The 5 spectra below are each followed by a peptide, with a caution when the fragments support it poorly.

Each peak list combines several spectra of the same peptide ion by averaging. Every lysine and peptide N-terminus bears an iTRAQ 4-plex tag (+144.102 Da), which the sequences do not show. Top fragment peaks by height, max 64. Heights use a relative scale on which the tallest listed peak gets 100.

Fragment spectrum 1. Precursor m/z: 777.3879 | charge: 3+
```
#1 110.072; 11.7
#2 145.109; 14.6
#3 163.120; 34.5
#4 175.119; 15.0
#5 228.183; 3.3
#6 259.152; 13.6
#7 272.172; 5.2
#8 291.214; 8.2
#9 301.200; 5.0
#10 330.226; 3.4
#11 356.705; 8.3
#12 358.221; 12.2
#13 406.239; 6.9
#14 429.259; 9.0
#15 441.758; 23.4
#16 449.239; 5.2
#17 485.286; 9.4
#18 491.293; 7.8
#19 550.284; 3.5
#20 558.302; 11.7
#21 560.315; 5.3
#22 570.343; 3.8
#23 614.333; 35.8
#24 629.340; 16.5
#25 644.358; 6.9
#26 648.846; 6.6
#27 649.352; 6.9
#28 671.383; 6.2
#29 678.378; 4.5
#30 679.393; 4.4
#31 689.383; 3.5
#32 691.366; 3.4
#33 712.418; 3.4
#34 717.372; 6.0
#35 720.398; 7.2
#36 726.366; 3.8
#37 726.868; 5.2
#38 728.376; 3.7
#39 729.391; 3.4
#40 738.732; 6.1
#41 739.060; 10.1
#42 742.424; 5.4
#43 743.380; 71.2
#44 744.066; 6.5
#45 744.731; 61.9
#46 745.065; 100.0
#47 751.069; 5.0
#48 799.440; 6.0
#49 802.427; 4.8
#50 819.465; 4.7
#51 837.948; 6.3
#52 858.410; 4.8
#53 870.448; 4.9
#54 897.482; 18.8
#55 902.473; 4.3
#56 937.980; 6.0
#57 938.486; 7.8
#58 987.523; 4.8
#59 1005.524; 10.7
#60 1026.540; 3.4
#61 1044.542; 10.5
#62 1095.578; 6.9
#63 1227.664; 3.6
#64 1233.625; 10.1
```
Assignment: NVAEALGHS(ph)PKDPGGGGGSVR (0.99)
From protein: Interferon regulatory factor 2-binding protein 1 (Irf2bp1, Q8R3Y8)
Identified fragments:
```
#1 110.072; 11.7 "H immonium"
#2 145.109; 14.6 "tag ion"
#3 163.120; 34.5 "n/a"
#4 175.119; 15.0 "y1"
#5 228.183; 3.3 "n/a"
#6 259.152; 13.6 "b1"
#7 272.172; 5.2 "n/a"
#8 291.214; 8.2 "n/a"
#9 301.200; 5.0 "n/a"
#10 330.226; 3.4 "a2"
#11 356.705; 8.3 "n/a"
#12 358.221; 12.2 "b2"
#13 406.239; 6.9 "n/a"
#14 429.259; 9.0 "b3"
#15 441.758; 23.4 "n/a"
#16 449.239; 5.2 "n/a"
#17 485.286; 9.4 "internal PKD"
#18 491.293; 7.8 "n/a"
#19 550.284; 3.5 "n/a"
#20 558.302; 11.7 "b4"
#21 560.315; 5.3 "n/a"
#22 570.343; 3.8 "n/a"
#23 614.333; 35.8 "y12²⁺"
#24 629.340; 16.5 "b5"
#25 644.358; 6.9 "n/a"
#26 648.846; 6.6 "y13-H3PO4²⁺"
#27 649.352; 6.9 "y13-H3PO4²⁺+i"
#28 671.383; 6.2 "n/a"
#29 678.378; 4.5 "n/a"
#30 679.393; 4.4 "n/a"
#31 689.383; 3.5 "n/a"
#32 691.366; 3.4 "n/a"
#33 712.418; 3.4 "n/a"
#34 717.372; 6.0 "y14-H3PO4²⁺"
#35 720.398; 7.2 "n/a"
#36 726.366; 3.8 "n/a"
#37 726.868; 5.2 "n/a"
#38 728.376; 3.7 "n/a"
#39 729.391; 3.4 "n/a"
#40 738.732; 6.1 "n/a"
#41 739.060; 10.1 "n/a"
#42 742.424; 5.4 "b6"
#43 743.380; 71.2 "y9"
#44 744.066; 6.5 "n/a"
#45 744.731; 61.9 "prec-H3PO4³⁺"
#46 745.065; 100.0 "prec-H3PO4³⁺+i"
#47 751.069; 5.0 "n/a"
#48 799.440; 6.0 "b7"
#49 802.427; 4.8 "y16-H3PO4²⁺"
#50 819.465; 4.7 "n/a"
#51 837.948; 6.3 "y17-H3PO4²⁺"
#52 858.410; 4.8 "y10"
#53 870.448; 4.9 "n/a"
#54 897.482; 18.8 "n/a"
#55 902.473; 4.3 "y18-H3PO4²⁺"
#56 937.980; 6.0 "y19-H3PO4²⁺"
#57 938.486; 7.8 "y19-H3PO4²⁺+i"
#58 987.523; 4.8 "y20-H3PO4²⁺"
#59 1005.524; 10.7 "b9-H3PO4"
#60 1026.540; 3.4 "n/a"
#61 1044.542; 10.5 "n/a"
#62 1095.578; 6.9 "n/a"
#63 1227.664; 3.6 "y12"
#64 1233.625; 10.1 "n/a"
```

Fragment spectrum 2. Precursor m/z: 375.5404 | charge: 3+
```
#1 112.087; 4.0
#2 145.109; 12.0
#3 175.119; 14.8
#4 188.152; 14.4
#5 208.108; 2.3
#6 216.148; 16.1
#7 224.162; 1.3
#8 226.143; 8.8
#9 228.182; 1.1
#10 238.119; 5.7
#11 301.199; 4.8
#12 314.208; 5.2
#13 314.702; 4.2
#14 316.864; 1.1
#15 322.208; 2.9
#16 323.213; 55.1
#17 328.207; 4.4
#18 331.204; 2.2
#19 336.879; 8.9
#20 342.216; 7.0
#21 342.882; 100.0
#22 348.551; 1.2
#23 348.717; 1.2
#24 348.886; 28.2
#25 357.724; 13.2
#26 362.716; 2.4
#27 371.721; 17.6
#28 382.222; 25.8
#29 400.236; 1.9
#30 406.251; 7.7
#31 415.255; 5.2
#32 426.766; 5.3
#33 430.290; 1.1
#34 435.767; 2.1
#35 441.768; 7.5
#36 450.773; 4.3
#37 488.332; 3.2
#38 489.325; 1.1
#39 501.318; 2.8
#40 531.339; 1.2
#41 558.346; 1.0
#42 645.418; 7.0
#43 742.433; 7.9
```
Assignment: APS(ph)PTKR (0.99)
From protein: RNA-binding protein with serine-rich domain 1 (Rnps1, Q99M28)
Identified fragments:
```
#1 112.087; 4.0 "R-NH3 immonium"
#2 145.109; 12.0 "tag ion"
#3 175.119; 14.8 "y1"
#4 188.152; 14.4 "a1"
#5 208.108; 2.3 "n/a"
#6 216.148; 16.1 "b1"
#7 224.162; 1.3 "y2²⁺"
#8 226.143; 8.8 "n/a"
#9 228.182; 1.1 "n/a"
#10 238.119; 5.7 "n/a"
#11 301.199; 4.8 "n/a"
#12 314.208; 5.2 "y4-H2O²⁺"
#13 314.702; 4.2 "y4-NH3²⁺"
#14 316.864; 1.1 "n/a"
#15 322.208; 2.9 "n/a"
#16 323.213; 55.1 "y4²⁺"
#17 328.207; 4.4 "n/a"
#18 331.204; 2.2 "n/a"
#19 336.879; 8.9 "n/a"
#20 342.216; 7.0 "n/a"
#21 342.882; 100.0 "prec-H3PO4³⁺"
#22 348.551; 1.2 "n/a"
#23 348.717; 1.2 "n/a"
#24 348.886; 28.2 "n/a"
#25 357.724; 13.2 "y5-H3PO4²⁺"
#26 362.716; 2.4 "n/a"
#27 371.721; 17.6 "n/a"
#28 382.222; 25.8 "b3-H3PO4"
#29 400.236; 1.9 "n/a"
#30 406.251; 7.7 "y6-H3PO4²⁺"
#31 415.255; 5.2 "n/a"
#32 426.766; 5.3 "b6-H3PO4²⁺"
#33 430.290; 1.1 "y2-NH3"
#34 435.767; 2.1 "n/a"
#35 441.768; 7.5 "n/a"
#36 450.773; 4.3 "n/a"
#37 488.332; 3.2 "n/a"
#38 489.325; 1.1 "n/a"
#39 501.318; 2.8 "n/a"
#40 531.339; 1.2 "y3-NH3"
#41 558.346; 1.0 "n/a"
#42 645.418; 7.0 "y4"
#43 742.433; 7.9 "n/a"
```

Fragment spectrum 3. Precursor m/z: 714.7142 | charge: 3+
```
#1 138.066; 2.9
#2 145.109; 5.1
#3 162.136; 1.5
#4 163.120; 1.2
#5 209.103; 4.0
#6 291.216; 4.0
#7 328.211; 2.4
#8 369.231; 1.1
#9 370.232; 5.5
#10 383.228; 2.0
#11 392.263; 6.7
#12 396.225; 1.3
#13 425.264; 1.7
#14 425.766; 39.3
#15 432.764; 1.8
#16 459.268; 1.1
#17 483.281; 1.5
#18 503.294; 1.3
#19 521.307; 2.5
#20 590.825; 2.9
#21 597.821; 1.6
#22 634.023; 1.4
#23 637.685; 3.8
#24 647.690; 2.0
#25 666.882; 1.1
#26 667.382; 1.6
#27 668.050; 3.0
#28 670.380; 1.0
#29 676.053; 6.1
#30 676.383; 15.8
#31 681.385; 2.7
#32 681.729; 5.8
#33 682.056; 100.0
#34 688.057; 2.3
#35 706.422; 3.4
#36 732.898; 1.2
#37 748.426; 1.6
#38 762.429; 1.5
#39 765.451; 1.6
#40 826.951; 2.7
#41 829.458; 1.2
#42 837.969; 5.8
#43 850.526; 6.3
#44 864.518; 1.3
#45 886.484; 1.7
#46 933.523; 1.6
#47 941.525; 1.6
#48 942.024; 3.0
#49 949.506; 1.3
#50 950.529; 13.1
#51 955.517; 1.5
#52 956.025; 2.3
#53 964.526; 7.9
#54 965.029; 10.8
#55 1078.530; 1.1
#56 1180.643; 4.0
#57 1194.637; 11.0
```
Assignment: S(ph)RPLNAVSQDGKETK (0.99)
From protein: Y-box-binding protein 3 (Ybx3, Q9JKB3)
Identified fragments:
```
#1 138.066; 2.9 "n/a"
#2 145.109; 5.1 "tag ion"
#3 162.136; 1.5 "n/a"
#4 163.120; 1.2 "n/a"
#5 209.103; 4.0 "n/a"
#6 291.216; 4.0 "y1"
#7 328.211; 2.4 "n/a"
#8 369.231; 1.1 "n/a"
#9 370.232; 5.5 "b2-H3PO4"
#10 383.228; 2.0 "b6-H3PO4²⁺"
#11 392.263; 6.7 "y2"
#12 396.225; 1.3 "internal PLNA"
#13 425.264; 1.7 "n/a"
#14 425.766; 39.3 "y5²⁺"
#15 432.764; 1.8 "b7-H3PO4²⁺"
#16 459.268; 1.1 "internal GKE"
#17 483.281; 1.5 "y6²⁺"
#18 503.294; 1.3 "y3-H2O"
#19 521.307; 2.5 "y3"
#20 590.825; 2.9 "y8²⁺"
#21 597.821; 1.6 "b10-H3PO4²⁺"
#22 634.023; 1.4 "n/a"
#23 637.685; 3.8 "n/a"
#24 647.690; 2.0 "n/a"
#25 666.882; 1.1 "n/a"
#26 667.382; 1.6 "n/a"
#27 668.050; 3.0 "n/a"
#28 670.380; 1.0 "n/a"
#29 676.053; 6.1 "n/a"
#30 676.383; 15.8 "n/a"
#31 681.385; 2.7 "n/a"
#32 681.729; 5.8 "n/a"
#33 682.056; 100.0 "prec-H3PO4³⁺"
#34 688.057; 2.3 "n/a"
#35 706.422; 3.4 "n/a"
#36 732.898; 1.2 "y11²⁺"
#37 748.426; 1.6 "n/a"
#38 762.429; 1.5 "b12-H3PO4²⁺"
#39 765.451; 1.6 "b6-H3PO4"
#40 826.951; 2.7 "b13-H3PO4²⁺"
#41 829.458; 1.2 "y13-NH3²⁺"
#42 837.969; 5.8 "y13²⁺"
#43 850.526; 6.3 "y5"
#44 864.518; 1.3 "b7-H3PO4"
#45 886.484; 1.7 "n/a"
#46 933.523; 1.6 "n/a"
#47 941.525; 1.6 "n/a"
#48 942.024; 3.0 "n/a"
#49 949.506; 1.3 "n/a"
#50 950.529; 13.1 "n/a"
#51 955.517; 1.5 "n/a"
#52 956.025; 2.3 "n/a"
#53 964.526; 7.9 "n/a"
#54 965.029; 10.8 "n/a"
#55 1078.530; 1.1 "n/a"
#56 1180.643; 4.0 "y8"
#57 1194.637; 11.0 "b10-H3PO4"
```

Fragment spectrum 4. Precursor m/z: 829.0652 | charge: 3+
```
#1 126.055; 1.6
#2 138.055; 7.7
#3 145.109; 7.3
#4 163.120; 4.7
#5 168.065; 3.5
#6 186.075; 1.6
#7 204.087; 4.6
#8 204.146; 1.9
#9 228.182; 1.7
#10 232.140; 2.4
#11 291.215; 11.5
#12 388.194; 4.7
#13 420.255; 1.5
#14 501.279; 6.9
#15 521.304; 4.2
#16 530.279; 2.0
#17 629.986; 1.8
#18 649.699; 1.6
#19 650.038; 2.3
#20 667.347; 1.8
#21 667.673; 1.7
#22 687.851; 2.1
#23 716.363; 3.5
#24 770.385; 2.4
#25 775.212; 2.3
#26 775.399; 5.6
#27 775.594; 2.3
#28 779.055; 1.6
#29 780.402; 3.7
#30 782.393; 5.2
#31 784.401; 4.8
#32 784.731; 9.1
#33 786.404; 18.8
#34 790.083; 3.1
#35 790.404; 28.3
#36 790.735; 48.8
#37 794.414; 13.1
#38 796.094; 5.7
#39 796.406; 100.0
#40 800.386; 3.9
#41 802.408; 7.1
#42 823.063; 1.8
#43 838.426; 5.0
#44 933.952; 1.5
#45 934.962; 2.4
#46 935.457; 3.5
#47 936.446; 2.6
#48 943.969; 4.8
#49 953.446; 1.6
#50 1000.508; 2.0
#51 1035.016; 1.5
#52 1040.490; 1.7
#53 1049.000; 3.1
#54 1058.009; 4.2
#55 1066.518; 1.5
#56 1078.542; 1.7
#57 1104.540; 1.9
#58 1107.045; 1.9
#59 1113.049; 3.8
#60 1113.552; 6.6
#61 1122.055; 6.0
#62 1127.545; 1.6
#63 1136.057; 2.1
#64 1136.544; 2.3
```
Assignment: SSS(ph)LPSDRGPPARDSTETEK (0.70); or SS(ph)SLPSDRGPPARDSTETEK (0.25)
From protein: DENN domain-containing protein 4C (Dennd4c, A6H8H2)
Identified fragments (top candidate):
```
#1 126.055; 1.6 "n/a"
#2 138.055; 7.7 "n/a"
#3 145.109; 7.3 "tag ion"
#4 163.120; 4.7 "n/a"
#5 168.065; 3.5 "n/a"
#6 186.075; 1.6 "n/a"
#7 204.087; 4.6 "n/a"
#8 204.146; 1.9 "a1"
#9 228.182; 1.7 "n/a"
#10 232.140; 2.4 "b1"
#11 291.215; 11.5 "y1"
#12 388.194; 4.7 "b3-H3PO4"
#13 420.255; 1.5 "y2"
#14 501.279; 6.9 "b4-H3PO4"
#15 521.304; 4.2 "y3"
#16 530.279; 2.0 "n/a"
#17 629.986; 1.8 "n/a"
#18 649.699; 1.6 "n/a"
#19 650.038; 2.3 "n/a"
#20 667.347; 1.8 "y17³⁺"
#21 667.673; 1.7 "y17³⁺+i"
#22 687.851; 2.1 "y11²⁺"
#23 716.363; 3.5 "y12²⁺"
#24 770.385; 2.4 "n/a"
#25 775.212; 2.3 "n/a"
#26 775.399; 5.6 "b14-H3PO4²⁺"
#27 775.594; 2.3 "n/a"
#28 779.055; 1.6 "n/a"
#29 780.402; 3.7 "n/a"
#30 782.393; 5.2 "n/a"
#31 784.401; 4.8 "n/a"
#32 784.731; 9.1 "n/a"
#33 786.404; 18.8 "n/a"
#34 790.083; 3.1 "n/a"
#35 790.404; 28.3 "n/a"
#36 790.735; 48.8 "n/a"
#37 794.414; 13.1 "y13²⁺"
#38 796.094; 5.7 "n/a"
#39 796.406; 100.0 "prec-H3PO4³⁺"
#40 800.386; 3.9 "b7-H3PO4"
#41 802.408; 7.1 "n/a"
#42 823.063; 1.8 "prec-H2O³⁺"
#43 838.426; 5.0 "y6"
#44 933.952; 1.5 "b17-H3PO4²⁺"
#45 934.962; 2.4 "y16-H2O²⁺"
#46 935.457; 3.5 "y16-H2O²⁺+i"
#47 936.446; 2.6 "n/a"
#48 943.969; 4.8 "y16²⁺"
#49 953.446; 1.6 "y7"
#50 1000.508; 2.0 "y17²⁺"
#51 1035.016; 1.5 "y18-H3PO4²⁺"
#52 1040.490; 1.7 "n/a"
#53 1049.000; 3.1 "b19-H3PO4²⁺"
#54 1058.009; 4.2 "n/a"
#55 1066.518; 1.5 "n/a"
#56 1078.542; 1.7 "y19-H3PO4²⁺"
#57 1104.540; 1.9 "n/a"
#58 1107.045; 1.9 "n/a"
#59 1113.049; 3.8 "n/a"
#60 1113.552; 6.6 "n/a"
#61 1122.055; 6.0 "n/a"
#62 1127.545; 1.6 "n/a"
#63 1136.057; 2.1 "n/a"
#64 1136.544; 2.3 "n/a"
```

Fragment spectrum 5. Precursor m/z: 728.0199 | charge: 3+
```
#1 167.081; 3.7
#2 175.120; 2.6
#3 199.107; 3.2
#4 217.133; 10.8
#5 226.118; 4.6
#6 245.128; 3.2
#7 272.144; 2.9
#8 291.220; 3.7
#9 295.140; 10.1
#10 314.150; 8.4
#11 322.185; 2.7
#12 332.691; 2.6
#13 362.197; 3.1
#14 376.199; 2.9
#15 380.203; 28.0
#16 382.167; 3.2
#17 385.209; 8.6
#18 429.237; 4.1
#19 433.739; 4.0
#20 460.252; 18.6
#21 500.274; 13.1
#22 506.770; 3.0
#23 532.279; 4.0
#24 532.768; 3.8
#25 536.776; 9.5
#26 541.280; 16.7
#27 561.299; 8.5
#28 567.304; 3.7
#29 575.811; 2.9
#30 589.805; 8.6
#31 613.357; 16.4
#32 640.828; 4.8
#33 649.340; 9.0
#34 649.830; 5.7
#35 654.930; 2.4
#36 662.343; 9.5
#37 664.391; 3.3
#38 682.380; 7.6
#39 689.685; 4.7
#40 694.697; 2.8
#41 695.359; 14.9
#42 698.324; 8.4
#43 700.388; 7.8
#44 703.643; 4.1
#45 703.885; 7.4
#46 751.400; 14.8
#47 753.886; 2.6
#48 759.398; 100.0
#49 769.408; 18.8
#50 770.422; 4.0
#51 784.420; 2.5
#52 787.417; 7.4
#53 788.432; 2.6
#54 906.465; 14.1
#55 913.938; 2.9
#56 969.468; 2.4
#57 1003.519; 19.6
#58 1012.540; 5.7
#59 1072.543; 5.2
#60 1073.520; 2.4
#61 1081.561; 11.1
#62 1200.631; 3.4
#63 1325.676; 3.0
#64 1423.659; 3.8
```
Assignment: FHALSSPQS(ph)PFPTTPTSR (0.99)
From protein: Signal-induced proliferation-associated 1-like protein 1 (Sipa1l1, Q8C0T5)
Identified fragments:
```
#1 167.081; 3.7 "n/a"
#2 175.120; 2.6 "y1"
#3 199.107; 3.2 "internal PT"
#4 217.133; 10.8 "internal PF-CO"
#5 226.118; 4.6 "internal PQ"
#6 245.128; 3.2 "internal PF"
#7 272.144; 2.9 "n/a"
#8 291.220; 3.7 "n/a"
#9 295.140; 10.1 "n/a"
#10 314.150; 8.4 "n/a"
#11 322.185; 2.7 "internal HAL"
#12 332.691; 2.6 "n/a"
#13 362.197; 3.1 "n/a"
#14 376.199; 2.9 "n/a"
#15 380.203; 28.0 "y7²⁺"
#16 382.167; 3.2 "n/a"
#17 385.209; 8.6 "b6-H2O²⁺"
#18 429.237; 4.1 "b2"
#19 433.739; 4.0 "b7-H2O²⁺"
#20 460.252; 18.6 "y4"
#21 500.274; 13.1 "b3"
#22 506.770; 3.0 "b8²⁺"
#23 532.279; 4.0 "n/a"
#24 532.768; 3.8 "n/a"
#25 536.776; 9.5 "y10-H3PO4²⁺"
#26 541.280; 16.7 "b9-H3PO4²⁺"
#27 561.299; 8.5 "y5"
#28 567.304; 3.7 "n/a"
#29 575.811; 2.9 "n/a"
#30 589.805; 8.6 "b10-H3PO4²⁺"
#31 613.357; 16.4 "b4"
#32 640.828; 4.8 "n/a"
#33 649.340; 9.0 "n/a"
#34 649.830; 5.7 "n/a"
#35 654.930; 2.4 "n/a"
#36 662.343; 9.5 "y6"
#37 664.391; 3.3 "n/a"
#38 682.380; 7.6 "b5-H2O"
#39 689.685; 4.7 "n/a"
#40 694.697; 2.8 "n/a"
#41 695.359; 14.9 "prec-H3PO4³⁺"
#42 698.324; 8.4 "y12²⁺"
#43 700.388; 7.8 "b5"
#44 703.643; 4.1 "n/a"
#45 703.885; 7.4 "n/a"
#46 751.400; 14.8 "n/a"
#47 753.886; 2.6 "n/a"
#48 759.398; 100.0 "y7"
#49 769.408; 18.8 "b6-H2O"
#50 770.422; 4.0 "b6-H2O+i"
#51 784.420; 2.5 "n/a"
#52 787.417; 7.4 "b6"
#53 788.432; 2.6 "b6+i"
#54 906.465; 14.1 "y8"
#55 913.938; 2.9 "n/a"
#56 969.468; 2.4 "n/a"
#57 1003.519; 19.6 "y9"
#58 1012.540; 5.7 "b8"
#59 1072.543; 5.2 "y10-H3PO4"
#60 1073.520; 2.4 "n/a"
#61 1081.561; 11.1 "b9-H3PO4"
#62 1200.631; 3.4 "n/a"
#63 1325.676; 3.0 "b11-H3PO4"
#64 1423.659; 3.8 "b11"
```

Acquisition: Sample species: Mus musculus. Fragmentation was done with HCD.